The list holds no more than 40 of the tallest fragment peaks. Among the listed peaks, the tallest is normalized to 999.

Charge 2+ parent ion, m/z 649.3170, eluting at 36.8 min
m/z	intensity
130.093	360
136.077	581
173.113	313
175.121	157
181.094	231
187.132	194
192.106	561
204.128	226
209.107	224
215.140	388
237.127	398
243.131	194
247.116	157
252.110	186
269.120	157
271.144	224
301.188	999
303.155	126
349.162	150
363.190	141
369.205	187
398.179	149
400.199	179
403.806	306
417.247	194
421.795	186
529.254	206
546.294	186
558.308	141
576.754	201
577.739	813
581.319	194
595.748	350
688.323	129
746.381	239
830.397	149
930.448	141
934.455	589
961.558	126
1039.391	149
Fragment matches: 934.455: y8; 136.077: imm(Y); 237.127: a2; 746.381: y6; 417.247: y3; 546.294: y4; 175.121: y1; 830.397: y7-NH3
Rank 1: YTVSTAEELER (near certain)
PTMs: none; Formula: C55H88N14O22; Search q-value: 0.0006; From protein: Predicted phosphatases (Cgl2239, Q8NNG5); Residues: 202-212; Species: Corynebacterium glutamicum; Measured neutral mass: 1296.619 Da

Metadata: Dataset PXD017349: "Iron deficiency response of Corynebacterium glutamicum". Species of origin: Corynebacterium glutamicum ATCC 13032. The sample: strain: ATCC 13032; genotype: wild type; material: cells; medium: glucose minimal medium; time: late exponential phase; treatment: regular iron; dose: 36 µM iron. Digestion enzyme: trypsin. Instrument of acquisition: TripleTOF 6600.